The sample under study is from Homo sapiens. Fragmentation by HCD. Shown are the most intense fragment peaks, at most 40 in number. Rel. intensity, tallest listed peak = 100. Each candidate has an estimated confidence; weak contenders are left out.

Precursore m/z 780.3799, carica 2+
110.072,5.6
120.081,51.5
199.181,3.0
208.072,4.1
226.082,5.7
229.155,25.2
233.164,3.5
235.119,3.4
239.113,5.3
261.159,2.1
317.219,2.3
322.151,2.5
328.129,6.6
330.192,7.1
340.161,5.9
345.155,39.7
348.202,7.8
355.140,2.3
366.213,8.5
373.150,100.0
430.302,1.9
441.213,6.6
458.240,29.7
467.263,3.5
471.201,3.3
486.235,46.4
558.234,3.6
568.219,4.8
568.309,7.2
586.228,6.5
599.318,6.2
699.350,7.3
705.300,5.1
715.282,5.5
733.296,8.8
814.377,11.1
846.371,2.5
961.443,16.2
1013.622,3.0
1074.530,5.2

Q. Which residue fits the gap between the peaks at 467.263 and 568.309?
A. The gap is 101.046, which matches threonine (T), residue mass 101.048.

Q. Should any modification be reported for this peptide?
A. Yes. Present: cyclisation to pyroglutamate on the N-terminus.

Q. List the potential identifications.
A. [-17.0265]-QNFLLFDMTTHPL (firm)

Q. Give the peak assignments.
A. 110.072 [imm(H)] | 120.081 [imm(F)] | 208.072 [b2-H2O] | 226.082 [b2] | 229.155 [y2] | 233.164 [int. FL-CO] | 235.119 [int. HP] | 239.113 [int. TH] | 261.159 [int. FL] | 322.151 [int. TTH-H2O] | 340.161 [int. TTH] | 345.155 [a3] | 348.202 [y3-H2O] | 355.140 [b3-H2O] | 366.213 [y3] | 373.150 [b3] | 458.240 [a4] | 467.263 [y4] | 471.201 [int. MTTH] | 486.235 [b4] | 568.309 [y5] | 599.318 [b5] | 699.350 [y6] | 814.377 [y7] | 961.443 [y8] | 1074.530 [y9]

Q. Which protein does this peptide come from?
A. Golgi phosphoprotein 3 (GOLPH3, Q9H4A6), residues 192 to 204.